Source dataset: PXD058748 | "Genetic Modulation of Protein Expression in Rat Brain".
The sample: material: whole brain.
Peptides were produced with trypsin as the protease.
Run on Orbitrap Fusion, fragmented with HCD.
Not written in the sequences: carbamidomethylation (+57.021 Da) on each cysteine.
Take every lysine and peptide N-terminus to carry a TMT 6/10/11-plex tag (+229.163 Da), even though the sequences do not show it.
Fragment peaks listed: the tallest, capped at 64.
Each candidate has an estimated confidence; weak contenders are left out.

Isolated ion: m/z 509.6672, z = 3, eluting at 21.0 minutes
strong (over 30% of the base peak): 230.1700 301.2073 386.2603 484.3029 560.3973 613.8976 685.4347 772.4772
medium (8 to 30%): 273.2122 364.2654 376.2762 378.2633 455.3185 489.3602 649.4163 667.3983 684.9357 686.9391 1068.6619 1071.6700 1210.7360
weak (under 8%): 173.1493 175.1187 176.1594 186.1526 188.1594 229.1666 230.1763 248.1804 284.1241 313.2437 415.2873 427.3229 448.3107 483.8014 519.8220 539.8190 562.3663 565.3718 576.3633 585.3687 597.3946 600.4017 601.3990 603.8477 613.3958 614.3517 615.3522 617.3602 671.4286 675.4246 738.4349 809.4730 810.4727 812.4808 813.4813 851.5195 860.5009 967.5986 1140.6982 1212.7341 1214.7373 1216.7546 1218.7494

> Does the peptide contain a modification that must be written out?
No, there is none to report.

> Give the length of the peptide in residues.
Residue count: 8.

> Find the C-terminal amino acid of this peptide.
K, that is, lysine.

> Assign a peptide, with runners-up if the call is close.
APKPDALK
Confidence: confident

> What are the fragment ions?
230.1700 = intact tag, 273.2122 = a1, 284.1241 = internal PDA, 301.2073 = b1, 376.2762 = y1, 378.2633 = b3++, 427.3229 = internal PK-CO, 455.3185 = internal PK, 484.3029 = b5++, 489.3602 = y2, 519.8220 = b6++, 560.3973 = y3, 565.3718 = y6++, 576.3633 = b7++, 613.8976 = y7++, 667.3983 = internal PKPD, 675.4246 = y4, 738.4349 = internal PKPDA, 772.4772 = y5, 851.5195 = internal PKPDAL, 967.5986 = b5

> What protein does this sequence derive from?
Protein PRRC2A (Prrc2a, Q6MG48), residues 982 to 989 (shared; other genes: 1).

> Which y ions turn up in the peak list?
y1, y2, y3, y4, y5, y6 and y7.

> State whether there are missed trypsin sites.
Count: 0.

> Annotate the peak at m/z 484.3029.
Peak at m/z 484.3029, assigned b5++: the first 5 residues (APKPD), charge 2+.